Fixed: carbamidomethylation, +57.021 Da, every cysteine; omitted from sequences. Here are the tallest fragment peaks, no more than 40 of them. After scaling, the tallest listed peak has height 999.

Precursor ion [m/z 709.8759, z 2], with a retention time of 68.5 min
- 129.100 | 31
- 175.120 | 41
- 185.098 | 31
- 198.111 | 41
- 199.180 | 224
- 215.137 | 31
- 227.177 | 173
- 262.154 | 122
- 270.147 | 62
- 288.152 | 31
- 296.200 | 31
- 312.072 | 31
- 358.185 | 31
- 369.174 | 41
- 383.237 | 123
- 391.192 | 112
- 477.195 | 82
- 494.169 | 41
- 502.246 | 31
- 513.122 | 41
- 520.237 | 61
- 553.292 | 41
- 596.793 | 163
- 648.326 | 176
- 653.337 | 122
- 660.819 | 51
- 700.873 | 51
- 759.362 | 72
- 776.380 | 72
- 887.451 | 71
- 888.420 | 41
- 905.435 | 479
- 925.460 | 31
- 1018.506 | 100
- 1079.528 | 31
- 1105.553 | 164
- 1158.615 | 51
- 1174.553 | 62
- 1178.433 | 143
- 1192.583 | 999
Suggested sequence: IISSIEQKEESR
P(correct): 99%
Formula: C59H103N17O23
Explained intensity: 75%
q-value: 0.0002
Measured neutral mass: 1417.737 Da
Residues whose order the peaks leave open: none
Fragment assignments: 175.120 = y1+ | 262.154 = y2+ | 391.192 = y3+ | 520.237 = y4+ | 648.326 = y5+ | 776.380 = y6+ | 905.435 = y7+ | 1018.506 = y8+ | 1105.553 = y9+ | 1192.583 = y10+ | 596.793 = y10++ | 653.337 = y11++ | 227.177 = b2+ | 759.362 = y6-NH3+ | 888.420 = y7-NH3+ | 1174.553 = y10-H2O+ | 296.200 = b3-H2O+ | 199.180 = a2+ | 700.873 = precursor-H2O++

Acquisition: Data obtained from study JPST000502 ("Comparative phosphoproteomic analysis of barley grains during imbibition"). Sample conditions: organism: Hordeum vulgare; strain: Golden Promise; material: embryo; extract: phosphopeptide enrichment (HAMMOC, titania). Proteolytic enzyme: trypsin. Acquisition was done on TripleTOF 5600.